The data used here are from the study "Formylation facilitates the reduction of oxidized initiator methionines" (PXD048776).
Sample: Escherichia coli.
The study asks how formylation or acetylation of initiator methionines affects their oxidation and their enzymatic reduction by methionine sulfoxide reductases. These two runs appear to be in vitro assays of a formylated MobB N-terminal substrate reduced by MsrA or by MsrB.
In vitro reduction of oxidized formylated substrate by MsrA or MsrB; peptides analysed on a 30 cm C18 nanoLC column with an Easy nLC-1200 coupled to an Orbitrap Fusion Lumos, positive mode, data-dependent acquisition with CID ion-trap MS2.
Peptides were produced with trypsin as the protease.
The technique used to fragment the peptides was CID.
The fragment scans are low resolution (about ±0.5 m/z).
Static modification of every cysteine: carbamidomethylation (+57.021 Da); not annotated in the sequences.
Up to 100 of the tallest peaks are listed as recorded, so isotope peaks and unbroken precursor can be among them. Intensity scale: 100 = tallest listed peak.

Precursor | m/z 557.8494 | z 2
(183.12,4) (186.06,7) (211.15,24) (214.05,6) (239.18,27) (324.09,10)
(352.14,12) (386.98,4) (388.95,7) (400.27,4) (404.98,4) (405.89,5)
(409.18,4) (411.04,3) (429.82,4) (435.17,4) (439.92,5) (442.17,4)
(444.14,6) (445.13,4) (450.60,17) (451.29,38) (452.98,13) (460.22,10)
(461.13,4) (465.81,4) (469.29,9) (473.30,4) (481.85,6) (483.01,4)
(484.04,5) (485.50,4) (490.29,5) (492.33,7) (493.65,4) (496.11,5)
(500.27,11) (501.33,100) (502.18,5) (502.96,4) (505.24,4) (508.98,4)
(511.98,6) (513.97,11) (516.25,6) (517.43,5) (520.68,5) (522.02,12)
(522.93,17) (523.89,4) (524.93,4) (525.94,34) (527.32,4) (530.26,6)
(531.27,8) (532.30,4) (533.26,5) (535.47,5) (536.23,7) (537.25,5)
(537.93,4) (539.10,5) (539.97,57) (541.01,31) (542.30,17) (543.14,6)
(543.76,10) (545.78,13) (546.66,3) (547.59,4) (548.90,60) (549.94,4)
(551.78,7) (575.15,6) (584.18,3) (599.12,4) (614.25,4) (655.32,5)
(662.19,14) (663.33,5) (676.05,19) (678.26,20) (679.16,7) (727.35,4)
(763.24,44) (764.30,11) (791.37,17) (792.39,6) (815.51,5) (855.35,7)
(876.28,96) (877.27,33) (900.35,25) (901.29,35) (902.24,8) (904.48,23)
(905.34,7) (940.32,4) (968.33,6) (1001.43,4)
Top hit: LPLLM[+15.9949]ATVLK (confidence 0.99)
Modifications: oxidation on M5
Molecular formula: C52H95N11O13S
Precursor error: +1.0 ppm
Bonds covered: 7 of 9
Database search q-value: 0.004
Precursor neutral mass: 1113.684 Da
Annotation:
183.12	a2
211.15	b2
324.09	b3
409.18	a4
452.98	y8^2+
460.22	y4
461.13	y4 M+1
501.33	y9^2+
531.27	y5
532.30	y5 M+1
548.90	precursor-H2O^2+
584.18	b5
655.32	b6
678.26	y6
679.16	y6 M+1
791.37	y7
792.39	y7 M+1
855.35	b8
904.48	y8
905.34	y8 M+1